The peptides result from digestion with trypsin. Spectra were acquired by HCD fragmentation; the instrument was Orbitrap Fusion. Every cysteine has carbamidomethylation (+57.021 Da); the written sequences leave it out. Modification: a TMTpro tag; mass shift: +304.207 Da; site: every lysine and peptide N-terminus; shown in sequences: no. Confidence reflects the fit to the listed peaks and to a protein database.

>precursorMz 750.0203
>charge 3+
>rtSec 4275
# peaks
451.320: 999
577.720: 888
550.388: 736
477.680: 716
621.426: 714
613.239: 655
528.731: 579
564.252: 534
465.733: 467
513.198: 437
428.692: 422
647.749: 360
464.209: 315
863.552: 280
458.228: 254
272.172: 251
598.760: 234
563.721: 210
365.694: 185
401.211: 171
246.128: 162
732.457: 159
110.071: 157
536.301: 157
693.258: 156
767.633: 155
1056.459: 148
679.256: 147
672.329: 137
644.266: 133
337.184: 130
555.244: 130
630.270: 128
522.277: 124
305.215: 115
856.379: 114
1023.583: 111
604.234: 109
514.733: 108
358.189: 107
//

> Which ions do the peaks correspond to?
451.32 = y1 | 550.39 = y2 | 621.43 = y3 | 863.55 = y5 | 1023.58 = y6 | 672.33 = b3 | 477.68 = b5(2+) | 513.20 = b6(2+) | 577.72 = b7(2+) | 613.24 = b8(2+) | 693.26 = b9(2+) | 732.46 = y4-H2O | 856.38 = b5-H3PO4 | 428.69 = b5-H3PO4(2+) | 464.21 = b6-H3PO4(2+) | 1056.46 = b7-H3PO4 | 528.73 = b7-H3PO4(2+) | 564.25 = b8-H3PO4(2+) | 604.23 = b8-H2O(2+) | 644.27 = b9-H3PO4(2+) | 110.07 = H immonium | 305.22 = tag ion

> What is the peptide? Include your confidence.
  DHDS[Phospho]DAEACLEAVK (0.99)

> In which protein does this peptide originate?
FERRY endosomal RAB5 effector complex subunit 3 (Ferry3, Q91YN0), residues 76 to 89.

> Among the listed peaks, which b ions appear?
b3, b5, b6, b7, b8 and b9.

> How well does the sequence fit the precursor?
By calculation the m/z is 750.0198, which means an error of +0.7 ppm.

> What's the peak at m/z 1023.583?
At m/z 1023.583 the ion is y6, which denotes the last 6 residues (CLEAVK), charge 1+.